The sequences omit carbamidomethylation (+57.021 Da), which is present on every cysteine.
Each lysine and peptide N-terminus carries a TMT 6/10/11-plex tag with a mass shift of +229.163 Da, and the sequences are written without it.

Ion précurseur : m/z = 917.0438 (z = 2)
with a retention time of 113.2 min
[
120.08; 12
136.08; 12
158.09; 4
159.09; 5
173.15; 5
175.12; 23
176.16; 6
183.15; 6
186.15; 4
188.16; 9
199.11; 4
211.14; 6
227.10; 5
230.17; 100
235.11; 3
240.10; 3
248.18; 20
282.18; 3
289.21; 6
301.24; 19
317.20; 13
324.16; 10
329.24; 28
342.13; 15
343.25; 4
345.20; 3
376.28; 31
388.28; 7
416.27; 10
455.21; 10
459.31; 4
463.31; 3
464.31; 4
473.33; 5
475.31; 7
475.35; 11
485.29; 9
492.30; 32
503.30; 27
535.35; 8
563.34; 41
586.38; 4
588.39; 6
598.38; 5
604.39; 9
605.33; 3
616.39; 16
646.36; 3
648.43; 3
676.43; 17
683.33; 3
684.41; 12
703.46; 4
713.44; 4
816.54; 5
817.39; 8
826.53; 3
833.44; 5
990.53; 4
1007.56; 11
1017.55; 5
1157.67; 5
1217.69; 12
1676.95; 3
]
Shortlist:
1) SVSIPIPPEPLALDR - 95%
Modifications: only the fixed ones; Molecular formula: C81[13C]4H142N19[15N]O24; Monoisotopic mass: 1832.0610 Da; Share of listed intensity explained: 43%; Bond coverage: 8 of 14; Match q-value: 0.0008; From protein: Protein piccolo (Pclo, Q9QYX7); Protein positions: 2626-2640; Species: Mus musculus; Observed mass: 1832.073 Da; Residues whose order the peaks leave open: P7-E9, P10-D14
Peaks accounted for:
230.17,tag ion
503.30,b3
175.12,y1
616.39,b4
317.20,b1
684.41,y6
1217.69,y11
1007.56,y9
416.27,b2
324.16,int(PPE)
485.29,b3-H2O
388.28,a2
475.31,a3
588.39,a4
289.21,a1
598.38,b4-H2O
158.09,y1-NH3
990.53,y9-NH3
713.44,b5
826.53,b6
282.18,int(PLA)
605.33,int(PPEPLA)
Likely also present: VYALPEDLVEVK, 2+, precursor 917.04. Ions: y1 376.28, y2 475.35, b2 492.30, b3 563.34, y3 604.39, b4 676.43, y4 703.46, y5 816.54, b7 1017.55, y8 1157.67

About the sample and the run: This sample is of Mus musculus origin. The sample: material: spinal cord, Triton X-100 insoluble fraction; extract: 0.5% Triton X-100 insoluble fraction. Digestion was done with trypsin. Instrument of acquisition: Orbitrap Fusion Lumos.